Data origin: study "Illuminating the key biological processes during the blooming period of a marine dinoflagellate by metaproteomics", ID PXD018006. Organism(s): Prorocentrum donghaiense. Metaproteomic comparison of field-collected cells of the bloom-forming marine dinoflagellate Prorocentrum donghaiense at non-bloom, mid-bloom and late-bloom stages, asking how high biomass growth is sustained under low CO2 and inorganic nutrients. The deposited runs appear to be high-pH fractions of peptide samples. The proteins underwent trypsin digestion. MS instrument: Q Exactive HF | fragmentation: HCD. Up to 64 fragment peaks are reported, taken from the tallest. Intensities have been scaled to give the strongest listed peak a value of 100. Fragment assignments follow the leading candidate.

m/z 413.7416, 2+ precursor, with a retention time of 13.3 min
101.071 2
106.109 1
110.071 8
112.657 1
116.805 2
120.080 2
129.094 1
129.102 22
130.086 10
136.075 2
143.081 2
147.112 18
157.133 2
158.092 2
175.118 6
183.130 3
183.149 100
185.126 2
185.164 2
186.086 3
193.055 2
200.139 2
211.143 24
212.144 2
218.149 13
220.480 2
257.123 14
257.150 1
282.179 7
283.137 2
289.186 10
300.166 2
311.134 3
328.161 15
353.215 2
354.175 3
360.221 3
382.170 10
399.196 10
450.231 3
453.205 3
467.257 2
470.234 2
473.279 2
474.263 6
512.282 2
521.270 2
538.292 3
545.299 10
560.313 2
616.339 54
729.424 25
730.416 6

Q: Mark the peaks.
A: 147.112 y1 +K | 218.149 y2 +A | 289.186 y3 +A | 360.221 y4 +A | 474.263 y5 +N | 545.299 y6 +A | 616.339 y7 +A | 729.424 y8 +L | 211.143 b2 +PL | 282.179 b3 +A | 353.215 b4 +A | 467.257 b5 +N | 538.292 b6 +A | 129.102 y1-H2O | 130.086 y1-NH3 | 200.139 y2-H2O | 450.231 b5-NH3 | 521.270 b6-NH3 | 183.149 a2 | 143.081 int AA | 157.133 int LA-CO | 158.092 int AN-CO | 185.126 int LA | 186.086 int AN | 257.123 int AAN | 328.161 int AANA | 212.144 b2+i

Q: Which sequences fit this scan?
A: PLAANAAAK, 99%

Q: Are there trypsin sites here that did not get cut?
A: There are none.

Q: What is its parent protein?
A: Peridinin-chlorophyll a-binding protein (PCP, A0A2U8YM09), residues 344 to 352.

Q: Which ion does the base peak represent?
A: Identity of m/z 183.149: a2 - the first 2 residues (PL), charge 1+, minus CO.

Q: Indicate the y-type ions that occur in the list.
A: y1, y2, y3, y4, y5, y6, y7 and y8.